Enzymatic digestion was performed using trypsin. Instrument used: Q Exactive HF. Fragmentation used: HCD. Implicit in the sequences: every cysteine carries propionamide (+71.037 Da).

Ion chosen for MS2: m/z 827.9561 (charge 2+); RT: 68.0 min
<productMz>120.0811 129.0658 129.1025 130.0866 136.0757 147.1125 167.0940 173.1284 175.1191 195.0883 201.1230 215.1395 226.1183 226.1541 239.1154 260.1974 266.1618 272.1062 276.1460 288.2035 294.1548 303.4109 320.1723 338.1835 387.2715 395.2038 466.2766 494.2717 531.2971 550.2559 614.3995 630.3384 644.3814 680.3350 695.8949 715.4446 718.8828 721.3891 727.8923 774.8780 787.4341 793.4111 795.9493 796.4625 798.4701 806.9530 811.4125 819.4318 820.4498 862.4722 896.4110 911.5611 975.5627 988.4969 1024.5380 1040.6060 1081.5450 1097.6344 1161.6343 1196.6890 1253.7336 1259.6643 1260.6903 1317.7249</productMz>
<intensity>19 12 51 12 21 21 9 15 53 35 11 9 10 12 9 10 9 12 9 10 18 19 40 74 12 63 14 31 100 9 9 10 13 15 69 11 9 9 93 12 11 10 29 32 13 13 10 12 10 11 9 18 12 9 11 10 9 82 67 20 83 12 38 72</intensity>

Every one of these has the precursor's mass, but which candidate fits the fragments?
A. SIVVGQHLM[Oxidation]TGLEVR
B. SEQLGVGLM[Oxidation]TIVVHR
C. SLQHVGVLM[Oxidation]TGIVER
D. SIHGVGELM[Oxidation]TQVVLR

Candidate D: SIHGVGELM[Oxidation]TQVVLR.

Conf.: 0.99
Interpreted peaks:
167.09 internal-HG-CO
173.13 a2
175.12 y1
195.09 internal-HG
201.12 b2
288.20 y2
294.15 internal-HGV
320.17 b3-H2O
338.18 b3
387.27 y3
395.20 b4
466.28 a5
494.27 b5
614.40 y5
680.34 b7
695.89 y13-CH4SO^2
715.44 y6
718.88 y13-H2O^2
727.89 y13^2
793.41 b8
795.95 precursor-CH4SO^2
819.43 precursor-NH3^2
862.47 y7
911.56 y8-CH4SO
975.56 y8
1040.61 y9-CH4SO
1097.63 y10-CH4SO
1161.63 y10
1260.69 y11
1317.72 y12